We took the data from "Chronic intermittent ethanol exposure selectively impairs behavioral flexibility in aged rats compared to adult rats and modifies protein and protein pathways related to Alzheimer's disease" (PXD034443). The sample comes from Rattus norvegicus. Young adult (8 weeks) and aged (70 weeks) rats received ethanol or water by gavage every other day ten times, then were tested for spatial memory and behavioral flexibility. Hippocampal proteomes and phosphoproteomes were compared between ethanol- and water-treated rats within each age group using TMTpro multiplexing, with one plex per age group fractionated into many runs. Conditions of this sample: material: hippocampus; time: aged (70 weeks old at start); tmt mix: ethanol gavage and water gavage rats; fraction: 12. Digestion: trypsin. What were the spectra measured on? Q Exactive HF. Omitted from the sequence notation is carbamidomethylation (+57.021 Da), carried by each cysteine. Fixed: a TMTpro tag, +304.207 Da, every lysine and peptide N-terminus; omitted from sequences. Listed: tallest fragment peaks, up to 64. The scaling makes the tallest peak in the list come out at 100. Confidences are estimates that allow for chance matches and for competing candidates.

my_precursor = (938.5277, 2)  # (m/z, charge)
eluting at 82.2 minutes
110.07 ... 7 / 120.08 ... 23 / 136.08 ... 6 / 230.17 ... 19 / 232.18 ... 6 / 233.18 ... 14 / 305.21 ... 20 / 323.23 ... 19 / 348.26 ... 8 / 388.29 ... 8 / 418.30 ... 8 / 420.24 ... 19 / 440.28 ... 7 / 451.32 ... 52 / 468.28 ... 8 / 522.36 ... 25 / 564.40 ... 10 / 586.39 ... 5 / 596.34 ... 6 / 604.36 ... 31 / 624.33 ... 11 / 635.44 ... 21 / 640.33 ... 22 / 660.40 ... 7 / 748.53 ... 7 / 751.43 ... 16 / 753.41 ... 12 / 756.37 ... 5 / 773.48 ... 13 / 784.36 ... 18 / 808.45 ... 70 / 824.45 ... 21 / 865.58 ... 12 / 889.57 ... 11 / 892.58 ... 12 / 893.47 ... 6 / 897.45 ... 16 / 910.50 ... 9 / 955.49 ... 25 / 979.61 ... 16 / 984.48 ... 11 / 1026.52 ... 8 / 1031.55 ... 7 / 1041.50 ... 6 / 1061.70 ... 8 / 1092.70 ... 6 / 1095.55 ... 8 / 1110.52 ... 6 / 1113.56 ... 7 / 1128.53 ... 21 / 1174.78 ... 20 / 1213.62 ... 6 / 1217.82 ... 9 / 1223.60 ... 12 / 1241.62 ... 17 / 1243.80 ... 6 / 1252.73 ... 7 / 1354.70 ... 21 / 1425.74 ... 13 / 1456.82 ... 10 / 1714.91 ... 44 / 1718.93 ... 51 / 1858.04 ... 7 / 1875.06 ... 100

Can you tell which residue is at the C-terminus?
The residue is lysine (K).

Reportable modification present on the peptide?
No.

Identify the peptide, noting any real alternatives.
1. DGFCLSGSILAK, probability 99%

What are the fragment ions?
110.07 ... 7 [n/a] / 120.08 ... 23 [Imm-F] / 136.08 ... 6 [n/a] / 230.17 ... 19 [n/a] / 232.18 ... 6 [n/a] / 233.18 ... 14 [n/a] / 305.21 ... 20 [tag ion] / 323.23 ... 19 [n/a] / 348.26 ... 8 [n/a] / 388.29 ... 8 [n/a] / 418.30 ... 8 [n/a] / 420.24 ... 19 [b1] / 440.28 ... 7 [n/a] / 451.32 ... 52 [y1] / 468.28 ... 8 [n/a] / 522.36 ... 25 [y2] / 564.40 ... 10 [n/a] / 586.39 ... 5 [n/a] / 596.34 ... 6 [a3] / 604.36 ... 31 [n/a] / 624.33 ... 11 [b3] / 635.44 ... 21 [y3] / 640.33 ... 22 [n/a] / 660.40 ... 7 [n/a] / 748.53 ... 7 [y4] / 751.43 ... 16 [n/a] / 753.41 ... 12 [n/a] / 756.37 ... 5 [a4] / 773.48 ... 13 [n/a] / 784.36 ... 18 [b4] / 808.45 ... 70 [n/a] / 824.45 ... 21 [n/a] / 865.58 ... 12 [n/a] / 889.57 ... 11 [n/a] / 892.58 ... 12 [y6] / 893.47 ... 6 [n/a] / 897.45 ... 16 [b5] / 910.50 ... 9 [n/a] / 955.49 ... 25 [n/a] / 979.61 ... 16 [y7] / 984.48 ... 11 [b6] / 1026.52 ... 8 [n/a] / 1031.55 ... 7 [n/a] / 1041.50 ... 6 [b7] / 1061.70 ... 8 [n/a] / 1092.70 ... 6 [y8] / 1095.55 ... 8 [n/a] / 1110.52 ... 6 [b8-H2O] / 1113.56 ... 7 [n/a] / 1128.53 ... 21 [b8] / 1174.78 ... 20 [n/a] / 1213.62 ... 6 [a9] / 1217.82 ... 9 [n/a] / 1223.60 ... 12 [b9-H2O] / 1241.62 ... 17 [b9] / 1243.80 ... 6 [n/a] / 1252.73 ... 7 [y9] / 1354.70 ... 21 [b10] / 1425.74 ... 13 [b11] / 1456.82 ... 10 [y11] / 1714.91 ... 44 [n/a] / 1718.93 ... 51 [n/a] / 1858.04 ... 7 [n/a] / 1875.06 ... 100 [n/a]